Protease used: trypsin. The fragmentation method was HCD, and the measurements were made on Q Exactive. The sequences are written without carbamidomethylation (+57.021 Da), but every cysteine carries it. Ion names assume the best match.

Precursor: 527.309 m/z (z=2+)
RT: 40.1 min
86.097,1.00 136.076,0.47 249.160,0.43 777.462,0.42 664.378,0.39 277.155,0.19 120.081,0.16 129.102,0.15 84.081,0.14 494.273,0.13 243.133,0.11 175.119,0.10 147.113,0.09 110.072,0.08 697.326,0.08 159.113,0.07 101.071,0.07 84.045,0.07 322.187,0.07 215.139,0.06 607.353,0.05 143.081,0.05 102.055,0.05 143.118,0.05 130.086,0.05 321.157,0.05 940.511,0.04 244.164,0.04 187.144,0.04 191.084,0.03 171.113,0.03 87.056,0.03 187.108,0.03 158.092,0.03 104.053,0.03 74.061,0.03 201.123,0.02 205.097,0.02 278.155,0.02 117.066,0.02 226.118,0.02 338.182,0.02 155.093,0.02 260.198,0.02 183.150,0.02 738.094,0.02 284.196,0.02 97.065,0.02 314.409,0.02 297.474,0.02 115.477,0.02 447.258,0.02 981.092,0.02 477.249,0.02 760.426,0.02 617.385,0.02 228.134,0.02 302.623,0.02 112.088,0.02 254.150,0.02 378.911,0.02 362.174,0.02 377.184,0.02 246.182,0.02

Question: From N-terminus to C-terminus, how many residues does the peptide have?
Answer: Number of residues: 9.

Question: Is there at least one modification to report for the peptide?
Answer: No reportable modification.

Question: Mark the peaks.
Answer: y1+ 175.119, y2+ 338.182, y4+ 494.273, y5+ 607.353, y6+ 664.378, y7+ 777.462, b2+ 277.155, b4+ 447.258, y1-NH3+ 158.092, y2-NH3+ 321.157, y4-NH3+ 477.249, a2+ 249.160, int IG-CO 143.118, int IG 171.113, int GIG 228.134, int IGI 284.196, imm L/I 86.097, imm R-NH3 112.088, imm Y 136.076

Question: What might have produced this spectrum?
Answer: LYIGIGVYR
Match confidence: 0.99

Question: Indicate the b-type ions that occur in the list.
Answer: b2 and b4.